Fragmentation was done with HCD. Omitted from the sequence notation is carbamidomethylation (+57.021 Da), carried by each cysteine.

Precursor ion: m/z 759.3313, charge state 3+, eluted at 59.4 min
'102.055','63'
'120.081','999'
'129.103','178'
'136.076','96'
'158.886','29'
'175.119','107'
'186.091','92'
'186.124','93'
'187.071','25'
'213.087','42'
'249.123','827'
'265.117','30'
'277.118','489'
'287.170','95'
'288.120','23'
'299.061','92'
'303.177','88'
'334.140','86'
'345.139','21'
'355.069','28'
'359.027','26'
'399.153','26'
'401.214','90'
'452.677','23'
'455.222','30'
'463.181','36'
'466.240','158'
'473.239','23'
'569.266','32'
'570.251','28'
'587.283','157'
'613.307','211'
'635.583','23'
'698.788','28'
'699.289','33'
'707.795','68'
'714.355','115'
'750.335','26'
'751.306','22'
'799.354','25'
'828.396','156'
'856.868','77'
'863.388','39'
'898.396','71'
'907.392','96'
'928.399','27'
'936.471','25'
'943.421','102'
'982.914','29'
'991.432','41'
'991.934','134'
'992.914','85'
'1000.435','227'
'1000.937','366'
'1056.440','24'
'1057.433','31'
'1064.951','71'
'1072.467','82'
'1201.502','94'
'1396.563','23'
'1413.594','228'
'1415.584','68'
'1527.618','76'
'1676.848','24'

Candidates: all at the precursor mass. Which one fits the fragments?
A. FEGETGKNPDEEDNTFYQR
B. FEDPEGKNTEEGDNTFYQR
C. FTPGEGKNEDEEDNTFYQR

A
For the b and y ions, the match counts are 19 for A, 10 for B and 11 for C.

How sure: 99%
Peaks accounted for: 120.08 = imm(F), 249.12 = a2, 277.12 = b2, 1000.94 = y17^2 M+1, 1413.59 = y11, 1000.44 = y17^2, 613.31 = y4, 466.24 = y3, 828.40 = y6, 714.36 = y5, 175.12 = y1, 943.42 = y7, 907.39 = y15^2, 136.08 = imm(Y), 287.17 = int(TGK), 1201.50 = y9, 186.12 = int(GK), 401.21 = int(TGKN), 303.18 = y2, 334.14 = b3, 1072.47 = y8, 856.87 = y14^2, 1527.62 = y12, 1064.95 = y18^2, 898.40 = y15-18^2, 102.06 = imm(E), 213.09 = int(PD), 991.43 = y17-18^2, 863.39 = b8, 463.18 = b4, 699.29 = y11-17^2 M+1, 455.22 = int(KNPD), 698.79 = y11-17^2, 187.07 = int(EG), 1056.44 = y18-17^2, 1396.56 = y11-17, 288.12 = int(GET), 345.14 = int(GETG)